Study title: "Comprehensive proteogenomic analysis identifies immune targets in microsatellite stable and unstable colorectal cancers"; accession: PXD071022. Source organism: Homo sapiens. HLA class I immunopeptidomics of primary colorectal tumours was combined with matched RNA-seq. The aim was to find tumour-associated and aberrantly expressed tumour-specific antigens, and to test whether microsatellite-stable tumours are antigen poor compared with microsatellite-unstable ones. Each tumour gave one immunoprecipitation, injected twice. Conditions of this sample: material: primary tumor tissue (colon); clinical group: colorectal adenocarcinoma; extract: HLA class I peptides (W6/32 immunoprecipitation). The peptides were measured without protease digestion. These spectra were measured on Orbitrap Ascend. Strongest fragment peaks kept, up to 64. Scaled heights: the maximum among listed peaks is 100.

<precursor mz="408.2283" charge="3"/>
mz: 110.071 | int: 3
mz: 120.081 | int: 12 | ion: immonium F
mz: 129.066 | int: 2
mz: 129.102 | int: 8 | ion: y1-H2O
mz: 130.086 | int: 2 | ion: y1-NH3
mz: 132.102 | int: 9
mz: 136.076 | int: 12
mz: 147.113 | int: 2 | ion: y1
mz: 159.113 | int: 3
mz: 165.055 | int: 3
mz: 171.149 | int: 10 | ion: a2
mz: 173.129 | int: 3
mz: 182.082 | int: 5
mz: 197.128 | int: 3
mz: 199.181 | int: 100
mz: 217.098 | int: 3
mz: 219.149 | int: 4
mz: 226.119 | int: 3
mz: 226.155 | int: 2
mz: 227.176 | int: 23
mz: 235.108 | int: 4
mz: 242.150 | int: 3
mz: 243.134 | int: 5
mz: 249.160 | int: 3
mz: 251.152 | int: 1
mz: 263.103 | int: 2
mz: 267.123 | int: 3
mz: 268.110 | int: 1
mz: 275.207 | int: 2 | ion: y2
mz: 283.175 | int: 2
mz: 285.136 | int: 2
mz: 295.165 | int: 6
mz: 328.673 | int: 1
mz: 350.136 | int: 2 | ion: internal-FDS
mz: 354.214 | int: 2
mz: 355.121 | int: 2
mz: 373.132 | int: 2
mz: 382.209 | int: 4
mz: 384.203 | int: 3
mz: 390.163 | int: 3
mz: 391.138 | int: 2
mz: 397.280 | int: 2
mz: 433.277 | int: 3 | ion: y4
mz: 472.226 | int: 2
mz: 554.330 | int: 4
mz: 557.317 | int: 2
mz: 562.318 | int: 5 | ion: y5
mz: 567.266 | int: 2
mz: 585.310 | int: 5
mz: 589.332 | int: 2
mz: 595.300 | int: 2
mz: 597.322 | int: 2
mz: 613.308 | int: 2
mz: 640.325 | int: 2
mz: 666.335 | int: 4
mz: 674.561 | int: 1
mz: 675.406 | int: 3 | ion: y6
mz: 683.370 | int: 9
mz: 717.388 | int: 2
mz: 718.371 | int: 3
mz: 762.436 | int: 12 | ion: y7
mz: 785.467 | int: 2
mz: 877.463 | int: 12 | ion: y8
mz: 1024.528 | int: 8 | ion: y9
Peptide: VVFDSIESAKK (0.99)
PTMs: none
Formula: C55H91N13O18
Theoretical neutral mass: 1221.6605 Da
Precursor mass error: +2.1 ppm
Bonds covered: 8 of 10
Residues whose order the peaks leave open: S8-A9